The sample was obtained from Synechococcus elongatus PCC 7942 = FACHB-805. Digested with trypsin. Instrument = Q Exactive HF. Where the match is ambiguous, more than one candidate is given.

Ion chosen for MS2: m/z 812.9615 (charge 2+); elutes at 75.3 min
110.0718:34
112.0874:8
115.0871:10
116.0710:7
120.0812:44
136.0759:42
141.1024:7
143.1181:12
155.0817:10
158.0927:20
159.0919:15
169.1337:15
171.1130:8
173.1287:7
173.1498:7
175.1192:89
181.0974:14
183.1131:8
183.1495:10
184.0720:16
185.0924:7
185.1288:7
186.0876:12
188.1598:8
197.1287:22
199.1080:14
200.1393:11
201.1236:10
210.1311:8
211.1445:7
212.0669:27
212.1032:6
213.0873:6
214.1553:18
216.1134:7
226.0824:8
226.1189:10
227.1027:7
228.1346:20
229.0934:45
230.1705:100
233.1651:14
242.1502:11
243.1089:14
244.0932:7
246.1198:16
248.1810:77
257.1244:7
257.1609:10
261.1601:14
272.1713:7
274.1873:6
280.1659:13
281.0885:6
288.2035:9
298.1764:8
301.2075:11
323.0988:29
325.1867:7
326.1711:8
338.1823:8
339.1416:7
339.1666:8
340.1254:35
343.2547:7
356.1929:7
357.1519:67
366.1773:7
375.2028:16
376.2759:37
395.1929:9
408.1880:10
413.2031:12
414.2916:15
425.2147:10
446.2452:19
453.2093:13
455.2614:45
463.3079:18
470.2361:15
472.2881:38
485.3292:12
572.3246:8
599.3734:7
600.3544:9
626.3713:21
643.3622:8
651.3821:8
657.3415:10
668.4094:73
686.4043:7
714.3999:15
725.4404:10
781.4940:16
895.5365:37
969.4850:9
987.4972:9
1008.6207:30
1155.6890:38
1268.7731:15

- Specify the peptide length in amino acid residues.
  A total of 14 residues.

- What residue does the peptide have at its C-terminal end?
  Residue: arginine (R).

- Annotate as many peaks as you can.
  175.1192 y1, 274.1873 y2, 472.2881 y4, 668.4094 y6, 781.4940 y7, 895.5365 y8, 1008.6207 y9, 1155.6890 y10, 1268.7731 y11, 229.0934 b2, 357.1519 b3, 470.2361 b4, 158.0927 y1-NH3, 257.1609 y2-NH3, 455.2614 y4-NH3, 651.3821 y6-NH3, 626.3713 y11-NH3++, 212.0669 b2-NH3, 339.1416 b3-H2O, 340.1254 b3-NH3, 453.2093 b4-NH3, 280.1659 int. VPT-H2O, 298.1764 int. VPT, 325.1867 int. NIP, 356.1929 int. NQL, 375.2028 int. FIN, 112.0874 R-NH3 immonium, 120.0812 F immonium

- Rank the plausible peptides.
  1) NNQLFINIPVPTVR: near certain